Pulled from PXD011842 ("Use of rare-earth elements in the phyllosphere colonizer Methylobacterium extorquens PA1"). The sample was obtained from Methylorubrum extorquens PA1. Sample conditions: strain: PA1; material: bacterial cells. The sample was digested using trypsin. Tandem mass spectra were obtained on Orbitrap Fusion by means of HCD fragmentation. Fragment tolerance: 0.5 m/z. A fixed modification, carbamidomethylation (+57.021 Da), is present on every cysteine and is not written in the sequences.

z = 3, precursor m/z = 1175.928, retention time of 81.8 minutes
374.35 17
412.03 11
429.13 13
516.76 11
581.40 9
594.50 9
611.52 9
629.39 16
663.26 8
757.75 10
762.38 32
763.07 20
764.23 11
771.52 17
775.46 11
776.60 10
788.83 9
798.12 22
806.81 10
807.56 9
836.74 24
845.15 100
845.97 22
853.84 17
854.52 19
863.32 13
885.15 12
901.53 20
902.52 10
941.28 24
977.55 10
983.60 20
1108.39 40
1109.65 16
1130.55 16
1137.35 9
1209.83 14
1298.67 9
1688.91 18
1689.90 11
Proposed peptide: QSAAASLKPFEPAGQGALLPGANLQGASEIDEMTR - 0.90
Modified residues: none
Elemental formula: C151H245N43O52S
Explained intensity: 46%
Cleavages seen: 9 of 34
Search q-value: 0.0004
Precursor neutral mass: 3524.762 Da
Order taken from the database: Q1-A5, S6-L7, K8-P9, F10-E11, P12-A13, G14-A17, P20-Q25, G26-R35
Fragment matches:
429.13  b5
629.39  b7
806.81  b17^2
845.15  y16^2
854.52  b9
863.32  b18^2
901.53  y17^2
983.60  b10-H2O
1108.39  y10
1130.55  b11
1209.83  b25^2
1298.67  b13
1688.91  y16
1689.90  y16 isotope